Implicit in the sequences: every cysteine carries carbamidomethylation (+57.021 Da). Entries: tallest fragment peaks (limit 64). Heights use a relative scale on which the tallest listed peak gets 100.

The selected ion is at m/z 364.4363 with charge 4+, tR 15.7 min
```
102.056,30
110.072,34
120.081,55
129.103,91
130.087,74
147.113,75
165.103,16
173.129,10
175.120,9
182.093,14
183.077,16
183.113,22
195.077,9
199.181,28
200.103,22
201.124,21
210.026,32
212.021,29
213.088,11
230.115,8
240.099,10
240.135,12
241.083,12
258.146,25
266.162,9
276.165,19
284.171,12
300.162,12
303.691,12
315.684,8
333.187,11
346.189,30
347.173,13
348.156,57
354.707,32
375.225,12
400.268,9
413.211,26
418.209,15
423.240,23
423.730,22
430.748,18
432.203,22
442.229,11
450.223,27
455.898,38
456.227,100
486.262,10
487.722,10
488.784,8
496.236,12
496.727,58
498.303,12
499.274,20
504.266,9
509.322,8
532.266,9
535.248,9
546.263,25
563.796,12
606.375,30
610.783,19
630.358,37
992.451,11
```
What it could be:
* AQEEHRTVEVEK (prob. 99%)
Molecular formula: C60H99N19O23
Monoisotopic mass: 1453.7161 Da
Precursor mass error: -0.0 ppm
Protein: Stromal interaction molecule 1 (Stim1, P70302)
Location: 268-279
Neutral mass: 1453.716 Da
Residues whose order the peaks leave open: A1-Q2, R6-V8, V10-E11
Assignments: imm E = 102.056, imm H = 110.072, y1-H2O = 129.103, y1-NH3 = 130.087, y1 = 147.113, b2-H2O = 182.093, b2-NH3 = 183.077, b2 = 200.103, y2-H2O = 258.146, y8+++ = 333.187, y3 = 375.225, y7++ = 430.748, y4-H2O = 486.262, y8++ = 499.274, y4 = 504.266, y9++ = 563.796

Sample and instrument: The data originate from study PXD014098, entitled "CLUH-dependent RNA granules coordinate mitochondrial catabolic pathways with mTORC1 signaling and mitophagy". The sample material stems from Mus musculus. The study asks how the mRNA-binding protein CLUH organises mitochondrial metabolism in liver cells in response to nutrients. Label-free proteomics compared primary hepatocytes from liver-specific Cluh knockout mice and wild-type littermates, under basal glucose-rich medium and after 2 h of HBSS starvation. Sample conditions: material: primary hepatocytes; genotype: liver-specific Cluh knockout. Digestion was done with trypsin. Note that the data were acquired on Q Exactive with HCD fragmentation.